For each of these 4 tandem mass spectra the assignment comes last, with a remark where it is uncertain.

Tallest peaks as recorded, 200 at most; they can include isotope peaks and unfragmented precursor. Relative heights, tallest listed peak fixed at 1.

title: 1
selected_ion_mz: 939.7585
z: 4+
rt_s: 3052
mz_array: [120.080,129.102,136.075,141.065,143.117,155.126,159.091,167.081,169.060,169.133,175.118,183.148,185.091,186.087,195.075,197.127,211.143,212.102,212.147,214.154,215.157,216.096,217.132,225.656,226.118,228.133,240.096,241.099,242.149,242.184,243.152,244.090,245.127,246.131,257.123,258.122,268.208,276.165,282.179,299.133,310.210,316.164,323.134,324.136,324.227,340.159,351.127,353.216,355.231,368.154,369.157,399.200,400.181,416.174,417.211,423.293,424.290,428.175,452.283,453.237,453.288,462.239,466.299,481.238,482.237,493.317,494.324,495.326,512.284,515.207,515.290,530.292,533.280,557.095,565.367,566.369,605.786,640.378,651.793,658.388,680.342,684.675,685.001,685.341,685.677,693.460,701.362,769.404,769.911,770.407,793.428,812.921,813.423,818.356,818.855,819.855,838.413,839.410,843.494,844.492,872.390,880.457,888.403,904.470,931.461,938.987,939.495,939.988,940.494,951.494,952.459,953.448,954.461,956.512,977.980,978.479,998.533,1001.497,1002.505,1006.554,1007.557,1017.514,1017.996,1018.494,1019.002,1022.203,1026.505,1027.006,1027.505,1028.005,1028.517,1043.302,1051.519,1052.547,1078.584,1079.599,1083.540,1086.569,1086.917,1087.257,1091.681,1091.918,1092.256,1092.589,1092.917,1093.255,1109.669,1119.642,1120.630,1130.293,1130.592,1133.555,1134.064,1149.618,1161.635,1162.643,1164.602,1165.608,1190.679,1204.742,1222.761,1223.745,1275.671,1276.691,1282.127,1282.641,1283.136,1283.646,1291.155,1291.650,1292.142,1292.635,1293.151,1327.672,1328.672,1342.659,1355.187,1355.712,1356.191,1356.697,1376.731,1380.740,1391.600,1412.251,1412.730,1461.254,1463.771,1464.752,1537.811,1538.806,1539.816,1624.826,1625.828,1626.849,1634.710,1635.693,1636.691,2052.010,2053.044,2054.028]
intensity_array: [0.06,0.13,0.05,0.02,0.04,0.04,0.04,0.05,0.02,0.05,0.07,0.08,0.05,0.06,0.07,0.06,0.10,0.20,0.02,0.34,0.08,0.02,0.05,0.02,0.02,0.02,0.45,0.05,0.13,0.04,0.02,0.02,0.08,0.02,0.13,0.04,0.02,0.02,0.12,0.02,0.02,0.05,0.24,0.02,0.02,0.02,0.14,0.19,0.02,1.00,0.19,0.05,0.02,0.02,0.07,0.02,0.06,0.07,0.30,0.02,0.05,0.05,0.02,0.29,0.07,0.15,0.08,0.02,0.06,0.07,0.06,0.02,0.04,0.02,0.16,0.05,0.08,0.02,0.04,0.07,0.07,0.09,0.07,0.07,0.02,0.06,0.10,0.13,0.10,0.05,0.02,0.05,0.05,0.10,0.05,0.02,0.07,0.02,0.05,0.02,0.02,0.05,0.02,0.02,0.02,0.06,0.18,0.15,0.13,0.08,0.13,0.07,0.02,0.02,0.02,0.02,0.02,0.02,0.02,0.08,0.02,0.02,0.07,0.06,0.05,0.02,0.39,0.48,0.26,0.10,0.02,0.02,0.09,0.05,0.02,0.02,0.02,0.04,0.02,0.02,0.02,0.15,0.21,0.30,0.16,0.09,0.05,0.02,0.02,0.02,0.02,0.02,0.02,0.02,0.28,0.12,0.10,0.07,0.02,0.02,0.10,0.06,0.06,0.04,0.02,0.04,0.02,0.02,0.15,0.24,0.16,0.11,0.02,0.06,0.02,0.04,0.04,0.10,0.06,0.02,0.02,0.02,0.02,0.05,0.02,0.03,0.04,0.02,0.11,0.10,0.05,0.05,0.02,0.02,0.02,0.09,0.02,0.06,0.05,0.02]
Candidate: [Acetyl]-QAQIPLAAVIKPFATIPSNESPLYLVNHGESGPVR (90%)
From protein: Protein transport protein Sec24D (SEC24D, O94855)
Organism: Homo sapiens
Order taken from the database: Q1-I4, P5-A8, V9-I10, P12-A14, T15-I16, S18-E20, P22-L23, G29-E30, S31-V34
Marked peaks: 120.080 is Imm-F; 136.075 is Imm-Y; 175.118 is y1; 242.149 is AAV internal; 243.152 is AAV internal isotope; 282.179 is PLA internal; 299.133 is PSN internal; 316.164 is PFA internal; 324.227 is IPL internal; 353.216 is PLAA internal; 355.231 is LAAV internal; 417.211 is PFAT internal; 428.175 is PSNE internal; 452.283 is QIPL internal; 453.288 is QIPL internal isotope; 515.207 is PSNES internal; 515.290 is y5; 530.292 is PFATI internal; 565.367 is PLAAVI internal; 566.369 is PLAAVI internal isotope; 684.675 is y19^3+; 701.362 is y7; 769.404 is y14^2+; 769.911 is y14^2+ isotope; 770.407 is y14^2+ 2nd isotope; 812.921 is y15^2+; 813.423 is y15^2+ isotope; 838.413 is y8; 839.410 is y8 isotope; 952.459 is y9; 977.980 is y18^2+; 978.479 is y18^2+ isotope; 1017.514 is y19-H2O^2+; 1017.996 is y19-NH3^2+; 1018.494 is y19-NH3^2+ isotope; 1019.002 is y19-NH3^2+ 2nd isotope; 1026.505 is y19^2+; 1027.006 is y19^2+ isotope; 1027.505 is y19^2+ 2nd isotope; 1028.005 is y19^2+ 3rd isotope; 1051.519 is y10; 1091.918 is y31^3+; 1092.256 is y31^3+ isotope; 1092.589 is y31^3+ 2nd isotope; 1092.917 is y31^3+ 3rd isotope; 1133.555 is y21^2+; 1134.064 is y21^2+ isotope; 1149.618 is b22-H2O^2+; 1164.602 is y11; 1165.608 is y11 isotope; 1282.127 is y24-H2O^2+; 1282.641 is y24-NH3^2+; 1283.136 is y24-NH3^2+ isotope; 1283.646 is y24-NH3^2+ 2nd isotope; 1291.155 is y24^2+; 1291.650 is y24^2+ isotope; 1292.142 is y24^2+ 2nd isotope; 1292.635 is y24^2+ 3rd isotope; 1327.672 is y12; 1328.672 is y12 isotope; 1355.187 is y25^2+; 1461.254 is y27^2+; 1537.811 is y14; 1538.806 is y14 isotope; 1539.816 is y14 2nd isotope; 1624.826 is y15; 1625.828 is y15 isotope; 2052.010 is y19

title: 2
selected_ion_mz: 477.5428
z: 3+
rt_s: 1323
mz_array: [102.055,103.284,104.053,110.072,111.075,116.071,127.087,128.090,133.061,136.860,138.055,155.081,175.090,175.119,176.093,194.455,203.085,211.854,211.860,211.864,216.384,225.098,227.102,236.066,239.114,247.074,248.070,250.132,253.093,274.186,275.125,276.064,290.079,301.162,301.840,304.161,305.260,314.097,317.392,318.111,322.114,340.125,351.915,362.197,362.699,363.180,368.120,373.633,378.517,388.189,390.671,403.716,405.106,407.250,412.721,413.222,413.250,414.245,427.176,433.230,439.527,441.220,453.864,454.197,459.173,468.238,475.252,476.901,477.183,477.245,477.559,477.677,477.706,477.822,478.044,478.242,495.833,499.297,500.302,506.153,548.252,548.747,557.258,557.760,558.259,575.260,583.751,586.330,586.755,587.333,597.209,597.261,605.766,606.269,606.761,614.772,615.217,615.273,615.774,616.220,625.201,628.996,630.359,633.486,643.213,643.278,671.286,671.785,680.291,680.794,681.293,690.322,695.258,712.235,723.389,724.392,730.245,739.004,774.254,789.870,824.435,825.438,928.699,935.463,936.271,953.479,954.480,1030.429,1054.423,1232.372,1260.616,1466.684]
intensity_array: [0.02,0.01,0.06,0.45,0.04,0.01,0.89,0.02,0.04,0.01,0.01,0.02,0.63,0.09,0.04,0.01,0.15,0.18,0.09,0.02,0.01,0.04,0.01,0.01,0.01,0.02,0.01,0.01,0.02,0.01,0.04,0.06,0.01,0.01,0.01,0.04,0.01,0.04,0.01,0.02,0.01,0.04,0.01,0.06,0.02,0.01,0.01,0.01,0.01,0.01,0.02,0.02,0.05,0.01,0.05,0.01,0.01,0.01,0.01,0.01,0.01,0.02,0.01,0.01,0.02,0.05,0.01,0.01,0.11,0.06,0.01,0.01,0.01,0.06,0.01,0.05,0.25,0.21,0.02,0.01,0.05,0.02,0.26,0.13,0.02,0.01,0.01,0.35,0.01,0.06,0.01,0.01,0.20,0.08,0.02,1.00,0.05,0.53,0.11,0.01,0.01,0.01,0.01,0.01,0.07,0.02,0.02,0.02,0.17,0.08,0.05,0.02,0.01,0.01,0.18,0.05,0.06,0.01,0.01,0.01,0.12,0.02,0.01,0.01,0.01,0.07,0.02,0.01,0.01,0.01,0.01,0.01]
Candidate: AMDC[Carbamidomethyl]ETHSPQVR (99%)
From protein: Dual specificity tyrosine-phosphorylation-regulated kinase 1A (DYRK1A, Q13627)
Organism: Homo sapiens
Order taken from the database: P9-Q10
Marked peaks: 102.055 is Imm-E; 104.053 is Imm-M; 110.072 is Imm-H; 111.075 is Imm-H isotope; 175.090 is a2; 175.119 is y1; 176.093 is a2 isotope; 203.085 is b2; 225.098 is HS internal; 239.114 is TH internal; 247.074 is MD internal; 248.070 is DC[Carbamidomethyl]-CO internal; 274.186 is y2; 276.064 is DC[Carbamidomethyl] internal; 290.079 is C[Carbamidomethyl]E internal; 318.111 is b3; 362.197 is y6^2+; 362.699 is y6^2+ isotope; 403.716 is y7-H2O^2+; 405.106 is DC[Carbamidomethyl]E internal; 412.721 is y7^2+; 413.222 is y7^2+ isotope; 453.864 is y11^3+; 454.197 is y11^3+ isotope; 468.238 is y8-H2O^2+; 499.297 is y4; 500.302 is y4 isotope; 506.153 is DC[Carbamidomethyl]ET internal; 548.252 is y9-H2O^2+; 548.747 is y9-NH3^2+; 557.258 is y9^2+; 557.760 is y9^2+ isotope; 558.259 is y9^2+ 2nd isotope; 586.330 is y5; 587.333 is y5 isotope; 605.766 is y10-H2O^2+; 606.269 is y10-H2O^2+ isotope; 614.772 is y10^2+; 615.273 is y10^2+ isotope; 615.774 is y10^2+ 2nd isotope; 671.286 is y11-H2O^2+; 671.785 is y11-H2O^2+ isotope; 680.291 is y11^2+; 680.794 is y11^2+ isotope; 681.293 is y11^2+ 2nd isotope; 723.389 is y6; 724.392 is y6 isotope; 824.435 is y7; 825.438 is y7 isotope; 935.463 is y8-H2O; 953.479 is y8; 954.480 is y8 isotope

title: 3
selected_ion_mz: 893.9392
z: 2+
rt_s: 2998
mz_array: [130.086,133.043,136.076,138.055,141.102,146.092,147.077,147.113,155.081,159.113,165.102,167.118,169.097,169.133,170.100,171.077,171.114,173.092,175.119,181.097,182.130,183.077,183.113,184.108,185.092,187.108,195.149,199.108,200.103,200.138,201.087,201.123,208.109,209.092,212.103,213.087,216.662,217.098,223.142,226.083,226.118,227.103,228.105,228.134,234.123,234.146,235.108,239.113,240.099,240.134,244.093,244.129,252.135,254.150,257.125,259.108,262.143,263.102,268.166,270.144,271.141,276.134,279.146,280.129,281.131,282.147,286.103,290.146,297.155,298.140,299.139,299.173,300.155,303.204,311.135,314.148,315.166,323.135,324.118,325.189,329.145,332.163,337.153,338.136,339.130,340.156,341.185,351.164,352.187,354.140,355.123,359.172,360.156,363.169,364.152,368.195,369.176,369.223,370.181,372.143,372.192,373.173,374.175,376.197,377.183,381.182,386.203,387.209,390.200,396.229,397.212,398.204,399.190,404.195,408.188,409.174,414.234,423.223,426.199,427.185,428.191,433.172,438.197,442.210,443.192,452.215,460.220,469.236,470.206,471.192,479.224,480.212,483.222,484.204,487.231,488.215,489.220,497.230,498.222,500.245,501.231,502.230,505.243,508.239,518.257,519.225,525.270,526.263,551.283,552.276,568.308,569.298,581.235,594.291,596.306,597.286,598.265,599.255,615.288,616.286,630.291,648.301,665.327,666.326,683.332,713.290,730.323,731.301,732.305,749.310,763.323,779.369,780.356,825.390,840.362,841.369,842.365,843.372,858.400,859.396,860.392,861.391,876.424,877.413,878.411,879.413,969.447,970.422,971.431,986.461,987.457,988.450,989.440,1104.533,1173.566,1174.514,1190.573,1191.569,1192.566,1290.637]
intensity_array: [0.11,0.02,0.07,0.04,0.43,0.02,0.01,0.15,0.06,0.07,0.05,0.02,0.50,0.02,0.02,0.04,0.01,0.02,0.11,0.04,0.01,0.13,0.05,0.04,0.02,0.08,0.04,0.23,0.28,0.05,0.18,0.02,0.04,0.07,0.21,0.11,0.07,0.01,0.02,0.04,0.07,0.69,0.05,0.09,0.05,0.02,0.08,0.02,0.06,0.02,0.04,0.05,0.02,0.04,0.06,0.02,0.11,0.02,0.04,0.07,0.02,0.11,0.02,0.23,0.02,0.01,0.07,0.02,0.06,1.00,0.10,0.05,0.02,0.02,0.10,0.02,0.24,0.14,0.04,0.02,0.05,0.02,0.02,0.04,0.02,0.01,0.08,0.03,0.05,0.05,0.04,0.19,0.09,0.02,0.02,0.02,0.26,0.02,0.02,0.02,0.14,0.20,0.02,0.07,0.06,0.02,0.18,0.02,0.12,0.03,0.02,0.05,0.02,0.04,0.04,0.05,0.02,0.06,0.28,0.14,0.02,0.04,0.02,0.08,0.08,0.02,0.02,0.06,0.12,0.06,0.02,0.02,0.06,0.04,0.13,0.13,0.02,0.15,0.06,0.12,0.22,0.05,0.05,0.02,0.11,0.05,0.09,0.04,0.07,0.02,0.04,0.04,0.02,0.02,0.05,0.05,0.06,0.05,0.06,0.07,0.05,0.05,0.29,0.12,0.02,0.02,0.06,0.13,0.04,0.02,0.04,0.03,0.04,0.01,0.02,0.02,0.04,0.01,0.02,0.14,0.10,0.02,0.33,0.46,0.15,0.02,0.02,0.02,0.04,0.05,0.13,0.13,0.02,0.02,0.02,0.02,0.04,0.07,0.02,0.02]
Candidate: APEAQVSVQPN[Deamidated]FQQDK (40%) or APEAQVSVQPNFQQDK with an M+1 precursor (25%) or APEAQ[Deamidated]VSVQPNFQQDK (25%) or APEAQVSVQ[Deamidated]PNFQQDK (10%)
From protein: Prostaglandin-H2 D-isomerase (PTGDS, P41222)
Organism: Homo sapiens
Marked peaks, assuming the first: 130.086 is y1-NH3; 141.102 is a2; 147.113 is y1; 159.113 is VS-CO internal; 169.097 is b2; 170.100 is b2 isotope; 173.092 is EA-CO internal; 183.077 is EA-H2O internal; 185.092 is PN[Deamidated]-CO internal; 187.108 is VS internal; 199.108 is PE-CO internal; 200.103 is AQ internal; 200.138 is QV-CO internal; 201.087 is EA internal; 209.092 is PE-H2O internal; 213.087 is PN[Deamidated] internal; 226.118 is QP internal; 227.103 is PE internal; 228.105 is PE internal isotope; 228.134 is QV internal; 235.108 is N[Deamidated]F-CO internal; 244.093 is QD internal; 244.129 is y2-H2O; 257.125 is QQ internal; 262.143 is y2; 263.102 is N[Deamidated]F internal; 270.144 is a3; 276.134 is FQ internal; 280.129 is b3-H2O; 281.131 is b3-H2O isotope; 297.155 is QVS-H2O internal; 298.140 is b3; 299.173 is AQV internal; 311.135 is EAQ-H2O internal; 315.166 is QVS internal; 325.189 is VQP internal; 329.145 is EAQ internal; 341.185 is a4; 351.164 is b4-H2O; 360.156 is PN[Deamidated]F internal; 369.176 is b4; 370.181 is b4 isotope; 372.192 is y3-H2O; 373.173 is y3-NH3; 374.175 is y3-NH3 isotope; 386.203 is AQVS internal; 387.209 is AQVS internal isotope; 390.200 is y3; 404.195 is FQQ internal; 414.234 is QVSV internal; 426.199 is PEAQ internal; 479.224 is b5-H2O; 480.212 is b5-NH3; 488.215 is QPN[Deamidated]F internal; 489.220 is QPN[Deamidated]F internal isotope; 497.230 is b5; 500.245 is y4-H2O; 501.231 is y4-NH3; 502.230 is y4-NH3 isotope; 518.257 is y4; 519.225 is N[Deamidated]FQQ internal; 525.270 is PEAQV internal; 568.308 is a6; 596.306 is b6; 648.301 is y5-NH3; 665.327 is y5; 666.326 is y5 isotope; 683.332 is b7; 731.301 is PN[Deamidated]FQQD internal; 732.305 is PN[Deamidated]FQQD internal isotope; 763.323 is y6-NH3; 780.356 is y6; 859.396 is y7-H2O; 877.413 is y7; 878.411 is y7 isotope; 879.413 is y7 2nd isotope; 987.457 is y8-H2O; 1104.533 is y9; 1173.566 is y10-H2O; 1191.569 is y10; 1192.566 is y10 isotope; 1290.637 is y11

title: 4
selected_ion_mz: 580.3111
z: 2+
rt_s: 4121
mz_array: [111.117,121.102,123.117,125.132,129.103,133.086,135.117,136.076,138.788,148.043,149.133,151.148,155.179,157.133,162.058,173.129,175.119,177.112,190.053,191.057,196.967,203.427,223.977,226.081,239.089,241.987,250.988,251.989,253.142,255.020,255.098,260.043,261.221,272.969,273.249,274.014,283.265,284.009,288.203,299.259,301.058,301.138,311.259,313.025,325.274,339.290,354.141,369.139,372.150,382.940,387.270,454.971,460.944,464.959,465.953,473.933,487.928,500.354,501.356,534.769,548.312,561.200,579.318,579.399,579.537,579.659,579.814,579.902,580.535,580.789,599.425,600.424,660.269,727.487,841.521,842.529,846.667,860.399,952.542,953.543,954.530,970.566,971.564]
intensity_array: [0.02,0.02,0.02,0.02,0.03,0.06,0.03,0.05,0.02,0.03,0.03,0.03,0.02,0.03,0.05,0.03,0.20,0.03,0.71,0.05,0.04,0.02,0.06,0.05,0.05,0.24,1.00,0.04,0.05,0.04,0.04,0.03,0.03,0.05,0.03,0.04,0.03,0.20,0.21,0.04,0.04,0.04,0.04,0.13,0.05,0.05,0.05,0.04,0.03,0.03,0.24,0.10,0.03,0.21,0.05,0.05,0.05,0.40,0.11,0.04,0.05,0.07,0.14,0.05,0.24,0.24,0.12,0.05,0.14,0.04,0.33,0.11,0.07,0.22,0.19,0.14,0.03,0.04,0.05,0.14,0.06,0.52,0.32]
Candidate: [Acetyl]-M[Oxidation]ENQVLVIR (99%)
From protein: Dual specificity mitogen-activated protein kinase kinase 5 (MAP2K5, Q13163)
Organism: Homo sapiens
Order taken from the database: none
Marked peaks: 162.058 is a1; 175.119 is y1; 190.053 is b1; 191.057 is b1 isotope; 255.098 is b2-CH4SO; 288.203 is y2; 354.141 is ENQ-H2O internal; 369.139 is b3-CH4SO; 372.150 is ENQ internal; 387.270 is y3; 500.354 is y4; 501.356 is y4 isotope; 548.312 is precursor-CH4SO^2+; 561.200 is b4; 599.425 is y5; 600.424 is y5 isotope; 660.269 is b5; 727.487 is y6; 841.521 is y7; 842.529 is y7 isotope; 952.542 is y8-H2O; 953.543 is y8-NH3; 970.566 is y8; 971.564 is y8 isotope

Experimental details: The sample analysed here came from Homo sapiens. Precursor fragmentation: HCD.